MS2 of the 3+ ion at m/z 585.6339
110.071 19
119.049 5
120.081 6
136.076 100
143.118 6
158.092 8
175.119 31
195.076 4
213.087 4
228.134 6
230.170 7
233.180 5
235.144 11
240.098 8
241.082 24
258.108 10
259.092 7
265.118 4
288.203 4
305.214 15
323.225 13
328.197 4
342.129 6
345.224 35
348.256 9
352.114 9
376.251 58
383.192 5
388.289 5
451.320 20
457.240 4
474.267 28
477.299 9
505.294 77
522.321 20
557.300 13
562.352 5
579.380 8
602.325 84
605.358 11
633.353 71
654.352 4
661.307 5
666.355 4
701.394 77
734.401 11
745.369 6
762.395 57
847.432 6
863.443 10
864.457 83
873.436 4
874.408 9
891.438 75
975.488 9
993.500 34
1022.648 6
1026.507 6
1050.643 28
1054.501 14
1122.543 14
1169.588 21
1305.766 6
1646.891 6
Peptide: [TMTpro]-AEQEEYVQEGIR [very high]
Formula: C69[13C]7H120N18[15N]2O27; Monoisotopic mass: 1753.8807 Da; Mass error: -0.5 ppm; Explained intensity: 80%; Backbone bonds with an ion: 11 of 11; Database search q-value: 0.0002; Order not shown by the fragments: none
Peak annotations: 175.119: y1 | 288.203: y2 | 345.224: y3 | 474.267: y4 | 602.325: y5 | 701.394: y6 | 864.457: y7 | 993.500: y8 | 1122.543: y9 | 376.251: b1 | 505.294: b2 | 633.353: b3 | 762.395: b4 | 891.438: b5 | 1054.501: b6 | 158.092: y1-NH3 | 328.197: y3-NH3 | 457.240: y4-NH3 | 847.432: y7-NH3 | 975.488: y8-H2O | 745.369: b4-NH3 | 874.408: b5-NH3 | 348.256: a1 | 477.299: a2 | 605.358: a3 | 734.401: a4 | 863.443: a5 | 1026.507: a6 | 228.134: internal VQ | 240.098: internal EQ-H2O | 241.082: internal EE-H2O | 258.108: internal EQ | 259.092: internal EE | 136.076: Y immonium | 305.214: whole tag

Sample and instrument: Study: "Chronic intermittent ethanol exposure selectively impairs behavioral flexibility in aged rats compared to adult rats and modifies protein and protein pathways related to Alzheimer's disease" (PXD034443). Source species: Rattus norvegicus. Sample conditions: material: hippocampus; time: aged (70 weeks old at start); tmt mix: ethanol gavage and water gavage rats; fraction: 24. The protein sample was treated with trypsin for digestion. Measured on Q Exactive HF.